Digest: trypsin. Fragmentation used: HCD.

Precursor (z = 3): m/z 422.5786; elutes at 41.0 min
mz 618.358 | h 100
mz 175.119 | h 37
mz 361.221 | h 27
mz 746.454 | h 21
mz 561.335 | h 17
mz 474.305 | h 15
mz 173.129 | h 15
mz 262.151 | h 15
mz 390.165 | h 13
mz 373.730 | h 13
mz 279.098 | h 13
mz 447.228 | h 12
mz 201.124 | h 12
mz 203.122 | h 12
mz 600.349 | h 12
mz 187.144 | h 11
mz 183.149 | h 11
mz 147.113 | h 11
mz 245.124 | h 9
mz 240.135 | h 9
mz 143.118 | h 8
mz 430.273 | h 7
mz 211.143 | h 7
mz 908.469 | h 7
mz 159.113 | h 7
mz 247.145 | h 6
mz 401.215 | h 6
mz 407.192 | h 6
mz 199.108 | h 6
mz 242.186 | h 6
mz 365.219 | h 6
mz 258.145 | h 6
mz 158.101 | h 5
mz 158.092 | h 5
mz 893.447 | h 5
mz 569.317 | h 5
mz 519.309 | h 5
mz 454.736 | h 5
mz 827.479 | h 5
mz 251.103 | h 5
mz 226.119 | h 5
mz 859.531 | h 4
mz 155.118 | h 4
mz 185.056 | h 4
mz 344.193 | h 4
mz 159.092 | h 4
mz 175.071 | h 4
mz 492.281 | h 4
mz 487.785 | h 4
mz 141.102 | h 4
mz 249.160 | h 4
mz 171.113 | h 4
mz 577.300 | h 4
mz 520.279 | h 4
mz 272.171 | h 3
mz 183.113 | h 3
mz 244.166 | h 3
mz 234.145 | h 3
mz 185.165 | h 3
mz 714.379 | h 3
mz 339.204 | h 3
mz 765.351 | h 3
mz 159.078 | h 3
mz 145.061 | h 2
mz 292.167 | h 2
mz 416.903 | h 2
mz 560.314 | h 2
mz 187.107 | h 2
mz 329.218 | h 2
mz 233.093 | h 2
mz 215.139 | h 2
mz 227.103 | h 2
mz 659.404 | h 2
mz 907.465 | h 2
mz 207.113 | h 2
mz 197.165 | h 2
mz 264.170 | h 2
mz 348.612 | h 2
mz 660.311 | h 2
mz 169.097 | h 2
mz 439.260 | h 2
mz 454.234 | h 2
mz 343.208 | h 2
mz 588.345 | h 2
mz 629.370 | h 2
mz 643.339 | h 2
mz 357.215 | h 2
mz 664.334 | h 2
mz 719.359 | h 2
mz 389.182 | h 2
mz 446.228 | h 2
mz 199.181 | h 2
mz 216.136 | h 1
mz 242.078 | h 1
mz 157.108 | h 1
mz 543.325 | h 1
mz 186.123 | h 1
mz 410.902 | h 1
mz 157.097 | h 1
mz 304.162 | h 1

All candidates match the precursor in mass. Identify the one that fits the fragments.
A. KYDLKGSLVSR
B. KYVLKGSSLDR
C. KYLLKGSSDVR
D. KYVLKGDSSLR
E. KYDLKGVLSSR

A, i.e. KYDLKGSLVSR. Matched ions (b and y): 15 for A, 5 for B, 5 for C, 5 for D and 13 for E.

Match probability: 0.99
Peak annotations: {"175.12": "y1+", "262.15": "y2+", "361.22": "y3+", "474.31": "y4+", "561.34": "y5+", "618.36": "y6+", "746.45": "y7+", "373.73": "y7++", "859.53": "y8+", "430.27": "y8++", "487.79": "y9++", "569.32": "y10++", "292.17": "b2+", "407.19": "b3+", "520.28": "b4+", "157.11": "y1-H2O+", "158.09": "y1-NH3+", "245.12": "y2-NH3+", "343.21": "y3-H2O+", "344.19": "y3-NH3+", "543.33": "y5-H2O+", "600.35": "y6-H2O+", "365.22": "y7-NH3++", "560.31": "y10-H2O++", "389.18": "b3-H2O+", "390.17": "b3-NH3+", "264.17": "a2+", "492.28": "a4+", "416.90": "precursor-NH3+++", "145.06": "int GS", "159.11": "int VS-CO", "169.10": "int VS-H2O", "173.13": "int SL-CO", "183.11": "int SL-H2O", "186.12": "int KG", "187.11": "int VS", "201.12": "int SL", "240.14": "int GSL-H2O", "242.19": "int LK", "251.10": "int YD-CO", "258.15": "int GSL", "279.10": "int YD", "357.22": "int DLK"}